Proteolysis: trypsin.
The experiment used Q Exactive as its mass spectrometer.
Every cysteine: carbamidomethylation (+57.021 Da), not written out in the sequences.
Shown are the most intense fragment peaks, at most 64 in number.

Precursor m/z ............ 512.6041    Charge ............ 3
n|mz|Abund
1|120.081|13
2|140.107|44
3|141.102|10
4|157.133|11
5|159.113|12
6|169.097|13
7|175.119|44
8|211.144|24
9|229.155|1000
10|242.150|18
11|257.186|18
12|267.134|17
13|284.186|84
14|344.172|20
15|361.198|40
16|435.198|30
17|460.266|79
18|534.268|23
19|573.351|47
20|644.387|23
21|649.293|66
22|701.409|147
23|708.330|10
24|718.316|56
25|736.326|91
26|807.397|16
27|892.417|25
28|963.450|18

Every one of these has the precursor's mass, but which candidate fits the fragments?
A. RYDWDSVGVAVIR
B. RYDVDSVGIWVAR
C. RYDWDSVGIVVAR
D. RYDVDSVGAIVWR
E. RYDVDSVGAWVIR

Answer: D

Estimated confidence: firm, 99%
What each peak is: y1 at 175.12, y2 at 361.20, y3 at 460.27, y4 at 573.35, y5 at 644.39, y6 at 701.41, b3 at 435.20, b4 at 534.27, b5 at 649.29, b6 at 736.33, b8 at 892.42, b9 at 963.45, y2-NH3 at 344.17, b6-H2O at 718.32, a6 at 708.33, int(GAI) at 242.15